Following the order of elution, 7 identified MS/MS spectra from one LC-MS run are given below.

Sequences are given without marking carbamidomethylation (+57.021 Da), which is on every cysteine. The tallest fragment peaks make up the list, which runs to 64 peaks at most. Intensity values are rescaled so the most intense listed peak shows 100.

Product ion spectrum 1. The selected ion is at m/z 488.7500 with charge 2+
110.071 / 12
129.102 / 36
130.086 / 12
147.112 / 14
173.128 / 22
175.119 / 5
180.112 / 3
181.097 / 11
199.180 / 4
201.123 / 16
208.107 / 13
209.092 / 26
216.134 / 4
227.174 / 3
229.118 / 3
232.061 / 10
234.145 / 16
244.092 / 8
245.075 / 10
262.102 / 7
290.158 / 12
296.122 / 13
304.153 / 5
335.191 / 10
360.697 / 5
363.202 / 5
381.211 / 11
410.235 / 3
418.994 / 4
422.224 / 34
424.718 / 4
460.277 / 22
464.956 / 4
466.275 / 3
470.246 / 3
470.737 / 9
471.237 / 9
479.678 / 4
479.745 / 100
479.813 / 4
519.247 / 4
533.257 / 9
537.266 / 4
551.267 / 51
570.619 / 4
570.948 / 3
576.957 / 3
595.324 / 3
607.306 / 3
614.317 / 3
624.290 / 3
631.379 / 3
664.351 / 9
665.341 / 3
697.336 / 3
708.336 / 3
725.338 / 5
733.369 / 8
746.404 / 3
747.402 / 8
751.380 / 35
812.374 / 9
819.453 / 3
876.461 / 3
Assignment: QPSLESTSK
ID confidence: firm
Could also be: none in contention
Calculated monoisotopic mass: 975.4873 Da
Precursor error: -1.9 ppm
Order not fixed by the main ion series: none
Fragment annotation:
110.071 / 12 "none"
129.102 / 36 "y1-H2O"
130.086 / 12 "y1-NH3"
147.112 / 14 "y1"
173.128 / 22 "int(SL-CO)"
175.119 / 5 "none"
180.112 / 3 "none"
181.097 / 11 "none"
199.180 / 4 "none"
201.123 / 16 "int(SL)"
208.107 / 13 "b2-H2O"
209.092 / 26 "b2-NH3"
216.134 / 4 "y2-H2O"
227.174 / 3 "none"
229.118 / 3 "none"
232.061 / 10 "none"
234.145 / 16 "y2"
244.092 / 8 "none"
245.075 / 10 "none"
262.102 / 7 "none"
290.158 / 12 "none"
296.122 / 13 "b3-NH3"
304.153 / 5 "none"
335.191 / 10 "y3"
360.697 / 5 "none"
363.202 / 5 "none"
381.211 / 11 "none"
410.235 / 3 "none"
418.994 / 4 "none"
422.224 / 34 "y4"
424.718 / 4 "y8++"
460.277 / 22 "none"
464.956 / 4 "none"
466.275 / 3 "none"
470.246 / 3 "none"
470.737 / 9 "none"
471.237 / 9 "none"
479.678 / 4 "none"
479.745 / 100 "parent-H2O++"
479.813 / 4 "none"
519.247 / 4 "none"
533.257 / 9 "y5-H2O"
537.266 / 4 "b5-H2O"
551.267 / 51 "y5"
570.619 / 4 "none"
570.948 / 3 "none"
576.957 / 3 "none"
595.324 / 3 "none"
607.306 / 3 "none"
614.317 / 3 "none"
624.290 / 3 "b6-H2O"
631.379 / 3 "none"
664.351 / 9 "y6"
665.341 / 3 "none"
697.336 / 3 "none"
708.336 / 3 "none"
725.338 / 5 "b7-H2O"
733.369 / 8 "y7-H2O"
746.404 / 3 "none"
747.402 / 8 "none"
751.380 / 35 "y7"
812.374 / 9 "b8-H2O"
819.453 / 3 "none"
876.461 / 3 "none"
Looks chimeric with: ARNQHLVSQQKDPDTEEYRK, charge 5, m/z 489.25; its peaks: y3 466.275, b4 470.246, b5 607.306, b7 819.453

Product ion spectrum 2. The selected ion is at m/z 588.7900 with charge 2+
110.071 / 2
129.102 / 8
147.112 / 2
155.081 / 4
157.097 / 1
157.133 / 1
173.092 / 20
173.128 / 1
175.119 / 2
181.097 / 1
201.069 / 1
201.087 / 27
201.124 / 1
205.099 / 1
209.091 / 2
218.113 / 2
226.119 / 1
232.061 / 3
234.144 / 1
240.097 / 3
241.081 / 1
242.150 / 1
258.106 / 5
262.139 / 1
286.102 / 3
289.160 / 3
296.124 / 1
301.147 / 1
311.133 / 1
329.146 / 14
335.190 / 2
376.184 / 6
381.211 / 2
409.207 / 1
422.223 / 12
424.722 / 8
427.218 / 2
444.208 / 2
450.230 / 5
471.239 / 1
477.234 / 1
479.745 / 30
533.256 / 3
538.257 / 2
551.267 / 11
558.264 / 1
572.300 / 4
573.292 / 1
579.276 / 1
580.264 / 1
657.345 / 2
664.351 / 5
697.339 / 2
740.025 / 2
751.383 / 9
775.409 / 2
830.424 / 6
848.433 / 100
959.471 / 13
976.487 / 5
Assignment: AEQPSLESTSK
ID confidence: firm
Could also be: none in contention
Calculated monoisotopic mass: 1175.5670 Da
Precursor error: -1.3 ppm
Order not fixed by the main ion series: A1-E2
Fragment annotation:
110.071 / 2 "none"
129.102 / 8 "y1-H2O"
147.112 / 2 "y1"
155.081 / 4 "none"
157.097 / 1 "none"
157.133 / 1 "none"
173.092 / 20 "a2"
173.128 / 1 "int(SL-CO)"
175.119 / 2 "none"
181.097 / 1 "none"
201.069 / 1 "none"
201.087 / 27 "b2"
201.124 / 1 "int(SL)"
205.099 / 1 "none"
209.091 / 2 "none"
218.113 / 2 "none"
226.119 / 1 "int(QP)"
232.061 / 3 "none"
234.144 / 1 "y2"
240.097 / 3 "int(EQ-H2O)"
241.081 / 1 "none"
242.150 / 1 "none"
258.106 / 5 "int(EQ)"
262.139 / 1 "none"
286.102 / 3 "none"
289.160 / 3 "none"
296.124 / 1 "none"
301.147 / 1 "a3"
311.133 / 1 "b3-H2O"
329.146 / 14 "b3"
335.190 / 2 "y3"
376.184 / 6 "none"
381.211 / 2 "none"
409.207 / 1 "none"
422.223 / 12 "y4"
424.722 / 8 "y8++"
427.218 / 2 "int(PSLE)"
444.208 / 2 "none"
450.230 / 5 "none"
471.239 / 1 "none"
477.234 / 1 "none"
479.745 / 30 "y9-H2O++"
533.256 / 3 "y5-H2O"
538.257 / 2 "none"
551.267 / 11 "y5"
558.264 / 1 "none"
572.300 / 4 "none"
573.292 / 1 "none"
579.276 / 1 "none"
580.264 / 1 "none"
657.345 / 2 "none"
664.351 / 5 "y6"
697.339 / 2 "none"
740.025 / 2 "none"
751.383 / 9 "y7"
775.409 / 2 "none"
830.424 / 6 "y8-H2O"
848.433 / 100 "y8"
959.471 / 13 "y9-NH3"
976.487 / 5 "y9"

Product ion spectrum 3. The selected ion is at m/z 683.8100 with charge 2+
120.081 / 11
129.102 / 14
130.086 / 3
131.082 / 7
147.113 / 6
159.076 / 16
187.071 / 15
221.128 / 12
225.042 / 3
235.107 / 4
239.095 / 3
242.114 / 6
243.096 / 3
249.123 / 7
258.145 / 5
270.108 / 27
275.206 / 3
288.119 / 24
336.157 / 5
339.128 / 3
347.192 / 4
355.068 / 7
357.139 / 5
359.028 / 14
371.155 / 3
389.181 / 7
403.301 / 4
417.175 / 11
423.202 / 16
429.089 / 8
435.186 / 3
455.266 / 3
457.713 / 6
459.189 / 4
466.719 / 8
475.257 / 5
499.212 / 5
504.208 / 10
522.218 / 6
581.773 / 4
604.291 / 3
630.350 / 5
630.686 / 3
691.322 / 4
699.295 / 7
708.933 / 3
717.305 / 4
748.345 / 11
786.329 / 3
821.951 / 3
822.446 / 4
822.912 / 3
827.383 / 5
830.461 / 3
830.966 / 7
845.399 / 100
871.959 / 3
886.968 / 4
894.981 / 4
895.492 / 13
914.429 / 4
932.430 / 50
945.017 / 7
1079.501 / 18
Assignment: DATFSPGSEQAEK
ID confidence: firm
Could also be: none in contention
Calculated monoisotopic mass: 1365.6048 Da
Precursor error: +0.4 ppm
Order not fixed by the main ion series: D1-A2, E9-Q10, A11-E12
Fragment annotation:
120.081 / 11 "F immonium"
129.102 / 14 "y1-H2O"
130.086 / 3 "y1-NH3"
131.082 / 7 "none"
147.113 / 6 "y1"
159.076 / 16 "a2"
187.071 / 15 "b2"
221.128 / 12 "int(TF-CO)"
225.042 / 3 "none"
235.107 / 4 "int(FS)"
239.095 / 3 "none"
242.114 / 6 "int(SPG)"
243.096 / 3 "none"
249.123 / 7 "int(TF)"
258.145 / 5 "y2-H2O"
270.108 / 27 "b3-H2O"
275.206 / 3 "none"
288.119 / 24 "b3"
336.157 / 5 "int(TFS)"
339.128 / 3 "none"
347.192 / 4 "y3"
355.068 / 7 "none"
357.139 / 5 "none"
359.028 / 14 "none"
371.155 / 3 "int(PGSE)"
389.181 / 7 "int(FSPG)"
403.301 / 4 "none"
417.175 / 11 "b4-H2O"
423.202 / 16 "y8++"
429.089 / 8 "none"
435.186 / 3 "b4"
455.266 / 3 "none"
457.713 / 6 "y9-H2O++"
459.189 / 4 "none"
466.719 / 8 "y9++"
475.257 / 5 "none"
499.212 / 5 "int(PGSEQ)"
504.208 / 10 "b5-H2O"
522.218 / 6 "b5"
581.773 / 4 "y11-H2O++"
604.291 / 3 "y5"
630.350 / 5 "none"
630.686 / 3 "none"
691.322 / 4 "y6"
699.295 / 7 "none"
708.933 / 3 "none"
717.305 / 4 "none"
748.345 / 11 "y7"
786.329 / 3 "none"
821.951 / 3 "none"
822.446 / 4 "none"
822.912 / 3 "none"
827.383 / 5 "y8-H2O"
830.461 / 3 "none"
830.966 / 7 "none"
845.399 / 100 "y8"
871.959 / 3 "none"
886.968 / 4 "none"
894.981 / 4 "none"
895.492 / 13 "none"
914.429 / 4 "none"
932.430 / 50 "y9"
945.017 / 7 "none"
1079.501 / 18 "y10"

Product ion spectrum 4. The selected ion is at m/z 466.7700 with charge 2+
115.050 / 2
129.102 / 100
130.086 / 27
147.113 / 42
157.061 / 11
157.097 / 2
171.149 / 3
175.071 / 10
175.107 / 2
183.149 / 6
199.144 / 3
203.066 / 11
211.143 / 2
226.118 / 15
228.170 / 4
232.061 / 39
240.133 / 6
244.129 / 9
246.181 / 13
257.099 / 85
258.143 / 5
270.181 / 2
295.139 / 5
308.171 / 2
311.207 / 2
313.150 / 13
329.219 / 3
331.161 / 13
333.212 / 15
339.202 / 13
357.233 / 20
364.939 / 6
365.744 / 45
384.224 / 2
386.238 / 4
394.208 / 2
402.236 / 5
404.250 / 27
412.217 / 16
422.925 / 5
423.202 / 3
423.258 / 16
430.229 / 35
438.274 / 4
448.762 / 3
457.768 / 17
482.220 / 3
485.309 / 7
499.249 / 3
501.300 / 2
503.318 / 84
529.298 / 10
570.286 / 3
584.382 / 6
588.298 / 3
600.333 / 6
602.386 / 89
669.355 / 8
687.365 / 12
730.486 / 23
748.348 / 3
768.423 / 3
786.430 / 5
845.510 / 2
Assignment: SDKVVASVK
ID confidence: good
Could also be: none in contention
Calculated monoisotopic mass: 931.5338 Da
Precursor error: -9.0 ppm
Order not fixed by the main ion series: none
Fragment annotation:
115.050 / 2 "none"
129.102 / 100 "y1-H2O"
130.086 / 27 "y1-NH3"
147.113 / 42 "y1"
157.061 / 11 "none"
157.097 / 2 "none"
171.149 / 3 "int(VV-CO)"
175.071 / 10 "a2"
175.107 / 2 "none"
183.149 / 6 "none"
199.144 / 3 "int(VV)"
203.066 / 11 "b2"
211.143 / 2 "none"
226.118 / 15 "none"
228.170 / 4 "y2-H2O"
232.061 / 39 "none"
240.133 / 6 "int(VAS-H2O)"
244.129 / 9 "int(DK)"
246.181 / 13 "y2"
257.099 / 85 "none"
258.143 / 5 "int(VAS)"
270.181 / 2 "int(VVA)"
295.139 / 5 "none"
308.171 / 2 "none"
311.207 / 2 "none"
313.150 / 13 "b3-H2O"
329.219 / 3 "none"
331.161 / 13 "b3"
333.212 / 15 "y3"
339.202 / 13 "none"
357.233 / 20 "y7-NH3++"
364.939 / 6 "none"
365.744 / 45 "y7++"
384.224 / 2 "none"
386.238 / 4 "y4-H2O"
394.208 / 2 "none"
402.236 / 5 "a4"
404.250 / 27 "y4"
412.217 / 16 "b4-H2O"
422.925 / 5 "none"
423.202 / 3 "none"
423.258 / 16 "y8++"
430.229 / 35 "b4"
438.274 / 4 "none"
448.762 / 3 "none"
457.768 / 17 "parent-H2O++"
482.220 / 3 "none"
485.309 / 7 "y5-H2O"
499.249 / 3 "none"
501.300 / 2 "a5"
503.318 / 84 "y5"
529.298 / 10 "b5"
570.286 / 3 "none"
584.382 / 6 "none"
588.298 / 3 "none"
600.333 / 6 "b6"
602.386 / 89 "y6"
669.355 / 8 "b7-H2O"
687.365 / 12 "b7"
730.486 / 23 "y7"
748.348 / 3 "none"
768.423 / 3 "b8-H2O"
786.430 / 5 "b8"
845.510 / 2 "y8"

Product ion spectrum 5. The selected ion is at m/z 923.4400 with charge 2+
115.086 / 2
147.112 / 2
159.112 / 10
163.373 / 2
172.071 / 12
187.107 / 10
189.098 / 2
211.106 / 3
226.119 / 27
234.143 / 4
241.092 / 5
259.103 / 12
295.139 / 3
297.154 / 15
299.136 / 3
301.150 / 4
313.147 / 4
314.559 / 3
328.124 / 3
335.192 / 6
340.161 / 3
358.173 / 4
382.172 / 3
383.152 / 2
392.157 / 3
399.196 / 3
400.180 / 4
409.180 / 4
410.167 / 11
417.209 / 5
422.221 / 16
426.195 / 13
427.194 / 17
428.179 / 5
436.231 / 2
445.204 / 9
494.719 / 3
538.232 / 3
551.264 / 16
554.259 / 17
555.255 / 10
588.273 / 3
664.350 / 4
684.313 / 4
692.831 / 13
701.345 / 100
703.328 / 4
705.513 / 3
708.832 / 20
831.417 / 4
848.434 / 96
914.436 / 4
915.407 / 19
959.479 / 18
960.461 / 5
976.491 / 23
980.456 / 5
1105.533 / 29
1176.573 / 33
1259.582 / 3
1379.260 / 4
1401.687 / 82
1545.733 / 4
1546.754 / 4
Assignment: SVNGSPQAEQPSLESTSK
ID confidence: firm
Could also be: none in contention
Calculated monoisotopic mass: 1844.8752 Da
Precursor error: -5.3 ppm
Order not fixed by the main ion series: S1-V2, P6-Q7, P11-S12
Fragment annotation:
115.086 / 2 "none"
147.112 / 2 "y1"
159.112 / 10 "a2"
163.373 / 2 "none"
172.071 / 12 "int(NG)"
187.107 / 10 "b2"
189.098 / 2 "none"
211.106 / 3 "none"
226.119 / 27 "int(PQ)"
234.143 / 4 "y2"
241.092 / 5 "int(NGS-H2O)"
259.103 / 12 "int(NGS)"
295.139 / 3 "none"
297.154 / 15 "int(PQA)"
299.136 / 3 "none"
301.150 / 4 "b3"
313.147 / 4 "none"
314.559 / 3 "none"
328.124 / 3 "none"
335.192 / 6 "y3"
340.161 / 3 "b4-H2O"
358.173 / 4 "b4"
382.172 / 3 "none"
383.152 / 2 "none"
392.157 / 3 "none"
399.196 / 3 "none"
400.180 / 4 "none"
409.180 / 4 "none"
410.167 / 11 "none"
417.209 / 5 "a5"
422.221 / 16 "y4"
426.195 / 13 "int(PQAE)"
427.194 / 17 "b5-H2O"
428.179 / 5 "b5-NH3"
436.231 / 2 "none"
445.204 / 9 "b5"
494.719 / 3 "none"
538.232 / 3 "none"
551.264 / 16 "y5"
554.259 / 17 "int(PQAEQ)"
555.255 / 10 "none"
588.273 / 3 "none"
664.350 / 4 "y6"
684.313 / 4 "none"
692.831 / 13 "y13-NH3++"
701.345 / 100 "y13++"
703.328 / 4 "none"
705.513 / 3 "none"
708.832 / 20 "none"
831.417 / 4 "none"
848.434 / 96 "y8"
914.436 / 4 "parent-H2O++"
915.407 / 19 "none"
959.479 / 18 "none"
960.461 / 5 "none"
976.491 / 23 "y9"
980.456 / 5 "none"
1105.533 / 29 "y10"
1176.573 / 33 "y11"
1259.582 / 3 "none"
1379.260 / 4 "none"
1401.687 / 82 "y13"
1545.733 / 4 "y15"
1546.754 / 4 "none"

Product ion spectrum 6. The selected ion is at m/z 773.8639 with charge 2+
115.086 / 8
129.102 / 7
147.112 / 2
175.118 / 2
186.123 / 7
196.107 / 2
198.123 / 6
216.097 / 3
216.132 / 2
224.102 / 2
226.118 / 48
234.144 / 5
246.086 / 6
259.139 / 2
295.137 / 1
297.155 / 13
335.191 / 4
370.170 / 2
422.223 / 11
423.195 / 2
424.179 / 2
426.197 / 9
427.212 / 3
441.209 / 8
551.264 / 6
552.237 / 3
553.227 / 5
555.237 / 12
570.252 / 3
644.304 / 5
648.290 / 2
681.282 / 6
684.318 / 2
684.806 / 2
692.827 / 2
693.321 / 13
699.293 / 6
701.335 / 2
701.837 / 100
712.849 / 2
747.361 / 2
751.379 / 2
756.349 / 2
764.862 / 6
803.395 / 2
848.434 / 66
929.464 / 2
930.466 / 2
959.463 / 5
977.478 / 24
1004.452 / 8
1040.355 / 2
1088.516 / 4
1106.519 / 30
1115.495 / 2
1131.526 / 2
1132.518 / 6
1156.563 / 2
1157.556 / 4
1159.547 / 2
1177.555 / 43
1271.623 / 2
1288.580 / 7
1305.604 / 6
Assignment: GSPQAEQ(+0.98)PSLESTSK
ID confidence: firm
Could also be: none in contention
Calculated monoisotopic mass: 1545.7158 Da
Precursor error: -1.7 ppm
Order not fixed by the main ion series: G1-S2, S9-L10
Fragment annotation:
115.086 / 8 "none"
129.102 / 7 "y1-H2O"
147.112 / 2 "y1"
175.118 / 2 "none"
186.123 / 7 "none"
196.107 / 2 "none"
198.123 / 6 "int(PQ-CO)"
216.097 / 3 "none"
216.132 / 2 "y2-H2O"
224.102 / 2 "b3-H2O"
226.118 / 48 "int(PQ)"
234.144 / 5 "y2"
246.086 / 6 "none"
259.139 / 2 "none"
295.137 / 1 "none"
297.155 / 13 "int(PQA)"
335.191 / 4 "y3"
370.170 / 2 "b4"
422.223 / 11 "y4"
423.195 / 2 "b5-H2O"
424.179 / 2 "b5-NH3"
426.197 / 9 "int(PQAE)"
427.212 / 3 "none"
441.209 / 8 "b5"
551.264 / 6 "y5"
552.237 / 3 "b6-H2O"
553.227 / 5 "b6-NH3"
555.237 / 12 "int(PQAEQ(+0.98))"
570.252 / 3 "b6"
644.304 / 5 "y12-H2O++"
648.290 / 2 "none"
681.282 / 6 "b7-H2O"
684.318 / 2 "none"
684.806 / 2 "none"
692.827 / 2 "y13-H2O++"
693.321 / 13 "y13-NH3++"
699.293 / 6 "b7"
701.335 / 2 "none"
701.837 / 100 "y13++"
712.849 / 2 "none"
747.361 / 2 "none"
751.379 / 2 "y7"
756.349 / 2 "none"
764.862 / 6 "parent-H2O++"
803.395 / 2 "none"
848.434 / 66 "y8"
929.464 / 2 "none"
930.466 / 2 "none"
959.463 / 5 "y9-H2O"
977.478 / 24 "y9"
1004.452 / 8 "none"
1040.355 / 2 "none"
1088.516 / 4 "y10-H2O"
1106.519 / 30 "y10"
1115.495 / 2 "none"
1131.526 / 2 "none"
1132.518 / 6 "none"
1156.563 / 2 "none"
1157.556 / 4 "none"
1159.547 / 2 "y11-H2O"
1177.555 / 43 "y11"
1271.623 / 2 "none"
1288.580 / 7 "y12-NH3"
1305.604 / 6 "y12"

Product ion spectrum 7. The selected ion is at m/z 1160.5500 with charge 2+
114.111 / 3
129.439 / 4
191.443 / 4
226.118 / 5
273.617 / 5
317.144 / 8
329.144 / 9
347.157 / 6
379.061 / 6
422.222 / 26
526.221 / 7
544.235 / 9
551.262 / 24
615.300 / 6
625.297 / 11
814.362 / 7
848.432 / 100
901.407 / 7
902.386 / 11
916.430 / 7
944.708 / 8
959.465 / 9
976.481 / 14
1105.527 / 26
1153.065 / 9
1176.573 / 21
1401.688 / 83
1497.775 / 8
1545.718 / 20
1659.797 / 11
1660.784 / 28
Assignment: SATSQSVNGSPQAEQPSLESTSK
ID confidence: good
Could also be: none in contention
Calculated monoisotopic mass: 2319.0826 Da
Precursor error: +1.2 ppm
Order not fixed by the main ion series: S1-S4, Q5-V7, G9-S10, P11-Q12, P16-L18, S20-K23
Fragment annotation:
114.111 / 3 "none"
129.439 / 4 "none"
191.443 / 4 "none"
226.118 / 5 "int(PQ)"
273.617 / 5 "none"
317.144 / 8 "int(TSQ)"
329.144 / 9 "b4-H2O"
347.157 / 6 "b4"
379.061 / 6 "none"
422.222 / 26 "y4"
526.221 / 7 "none"
544.235 / 9 "b6-H2O"
551.262 / 24 "y5"
615.300 / 6 "none"
625.297 / 11 "none"
814.362 / 7 "b9-H2O"
848.432 / 100 "y8"
901.407 / 7 "b10-H2O"
902.386 / 11 "b10-NH3"
916.430 / 7 "none"
944.708 / 8 "none"
959.465 / 9 "y9-NH3"
976.481 / 14 "y9"
1105.527 / 26 "y10"
1153.065 / 9 "none"
1176.573 / 21 "y11"
1401.688 / 83 "y13"
1497.775 / 8 "none"
1545.718 / 20 "y15"
1659.797 / 11 "y16"
1660.784 / 28 "none"

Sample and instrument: The sample material stems from Homo sapiens. Fragmentation was carried out by HCD.